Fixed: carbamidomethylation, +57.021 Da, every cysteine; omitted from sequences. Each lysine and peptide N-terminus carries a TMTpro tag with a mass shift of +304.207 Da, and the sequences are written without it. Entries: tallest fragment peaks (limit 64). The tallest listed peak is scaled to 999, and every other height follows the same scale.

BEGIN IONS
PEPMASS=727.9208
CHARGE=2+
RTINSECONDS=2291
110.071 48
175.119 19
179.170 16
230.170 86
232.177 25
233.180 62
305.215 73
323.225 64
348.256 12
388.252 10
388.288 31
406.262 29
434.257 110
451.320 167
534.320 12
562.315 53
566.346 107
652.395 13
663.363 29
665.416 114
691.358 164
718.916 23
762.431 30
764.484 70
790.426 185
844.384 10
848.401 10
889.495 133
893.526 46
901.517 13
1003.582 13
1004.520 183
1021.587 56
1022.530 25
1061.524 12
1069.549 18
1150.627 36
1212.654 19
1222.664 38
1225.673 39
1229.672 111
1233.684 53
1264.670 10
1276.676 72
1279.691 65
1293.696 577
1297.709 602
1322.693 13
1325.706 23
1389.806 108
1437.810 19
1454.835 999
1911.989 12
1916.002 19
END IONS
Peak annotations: 451.320: y1, 566.346: y2, 665.416: y3, 764.484: y4, 893.526: y5, 1021.587: y6, 434.257: b1, 562.315: b2, 691.358: b3, 790.426: b4, 889.495: b5, 1004.520: b6, 1003.582: y6-H2O, 406.262: a1, 534.320: a2, 663.363: a3, 762.431: a4, 718.916: precursor-H2O(2+), 1454.835: precursor, 305.215: cleaved tag
What it could be:
#1 EQEVVDK: 0.99
Chemical formula: C51[13C]14H109N11[15N]4O21 | Precursor error: -0.2 ppm | Matched intensity: 53% | Protein: Protein S100-B (S100b, P04631) | Residues: 50-56 | Taxon: Rattus norvegicus | Measured neutral mass: 1453.827 Da | Order not shown by the fragments: none

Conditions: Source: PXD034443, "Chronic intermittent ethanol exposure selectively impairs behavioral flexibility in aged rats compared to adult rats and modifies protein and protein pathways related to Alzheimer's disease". The sample comes from Rattus norvegicus. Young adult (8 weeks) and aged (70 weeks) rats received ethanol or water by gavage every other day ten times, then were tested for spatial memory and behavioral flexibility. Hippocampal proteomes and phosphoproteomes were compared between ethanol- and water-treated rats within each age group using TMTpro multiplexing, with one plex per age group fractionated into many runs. Sample details: material: hippocampus; time: aged (70 weeks old at start); tmt mix: ethanol gavage and water gavage rats; fraction: 16. Proteins were cut into peptides with trypsin. Instrument | Q Exactive HF.